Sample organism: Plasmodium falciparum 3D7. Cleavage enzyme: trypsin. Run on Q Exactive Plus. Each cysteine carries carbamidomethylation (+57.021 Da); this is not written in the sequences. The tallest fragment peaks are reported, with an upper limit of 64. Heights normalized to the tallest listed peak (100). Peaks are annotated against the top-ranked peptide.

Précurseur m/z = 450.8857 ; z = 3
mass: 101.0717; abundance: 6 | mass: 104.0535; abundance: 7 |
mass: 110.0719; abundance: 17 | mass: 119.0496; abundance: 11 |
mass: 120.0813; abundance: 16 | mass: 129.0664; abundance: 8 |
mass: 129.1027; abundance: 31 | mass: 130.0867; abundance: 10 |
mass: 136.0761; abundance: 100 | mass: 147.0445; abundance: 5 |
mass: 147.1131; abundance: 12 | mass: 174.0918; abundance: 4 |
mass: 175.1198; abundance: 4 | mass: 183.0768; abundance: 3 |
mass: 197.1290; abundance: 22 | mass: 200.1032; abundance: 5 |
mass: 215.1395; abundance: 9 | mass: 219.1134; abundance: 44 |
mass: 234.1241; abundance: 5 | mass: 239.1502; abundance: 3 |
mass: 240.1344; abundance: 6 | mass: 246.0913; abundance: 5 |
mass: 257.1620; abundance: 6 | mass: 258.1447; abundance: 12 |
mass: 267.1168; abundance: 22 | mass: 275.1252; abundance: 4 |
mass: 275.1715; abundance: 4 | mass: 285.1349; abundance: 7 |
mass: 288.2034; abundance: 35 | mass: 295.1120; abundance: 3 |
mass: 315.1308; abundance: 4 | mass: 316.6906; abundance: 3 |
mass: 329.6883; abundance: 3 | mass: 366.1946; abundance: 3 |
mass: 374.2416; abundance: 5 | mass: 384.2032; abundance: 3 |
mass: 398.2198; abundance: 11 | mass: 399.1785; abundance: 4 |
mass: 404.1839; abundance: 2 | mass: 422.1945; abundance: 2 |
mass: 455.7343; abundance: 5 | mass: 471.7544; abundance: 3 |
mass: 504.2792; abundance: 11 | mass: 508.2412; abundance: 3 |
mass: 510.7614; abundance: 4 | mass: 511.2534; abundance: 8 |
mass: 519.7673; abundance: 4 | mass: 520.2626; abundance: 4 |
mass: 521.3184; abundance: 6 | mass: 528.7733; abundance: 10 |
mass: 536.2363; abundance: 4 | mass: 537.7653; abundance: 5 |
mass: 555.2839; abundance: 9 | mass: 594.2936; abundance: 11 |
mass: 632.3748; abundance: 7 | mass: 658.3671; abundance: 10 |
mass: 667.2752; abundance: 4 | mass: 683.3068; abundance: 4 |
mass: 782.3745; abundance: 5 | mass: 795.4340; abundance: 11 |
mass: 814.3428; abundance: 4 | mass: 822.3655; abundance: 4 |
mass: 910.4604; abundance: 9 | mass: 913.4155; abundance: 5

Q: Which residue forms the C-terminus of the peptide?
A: It is lysine (K).

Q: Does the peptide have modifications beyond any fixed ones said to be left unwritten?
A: None to report.

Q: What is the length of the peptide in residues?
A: 10 residues.

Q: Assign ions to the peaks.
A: imm. Y at 136.0761, y1-H2O at 129.1027, a2 at 267.1168, imm. H at 110.0719, imm. F at 120.0813, y1 at 147.1131, y2-NH3 at 258.1447, y6 at 795.4340, y9^2 at 594.2936, y6^2 at 398.2198, y4-NH3 at 504.2792, y1-NH3 at 130.0867, y8^2 at 528.7733, y5 at 658.3671, imm. M at 104.0535, int. FH at 285.1349, imm. Q at 101.0717, y2-H2O at 257.1620, y3 at 374.2416, int. MN at 246.0913, y2 at 275.1715, int. NFH at 399.1785, y8-NH3^2 at 520.2626, int. HH at 275.1252, int. NFHH at 536.2363, y7^2 at 471.7544, int. HFV at 384.2032, b2 at 295.1120, y5^2 at 329.6883, int. FHH at 422.1945

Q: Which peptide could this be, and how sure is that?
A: YMNFHHFVQK (0.99)

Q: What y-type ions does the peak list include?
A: y1, y2, y3, y5, y6, y7, y8 and y9.

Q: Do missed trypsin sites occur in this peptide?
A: Zero missed sites.

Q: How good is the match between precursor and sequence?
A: Calc. m/z 450.8852, error +1.0 ppm.

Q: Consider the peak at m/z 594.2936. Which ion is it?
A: m/z 594.2936 = y9^2; the last 9 residues (MNFHHFVQK), charge 2+.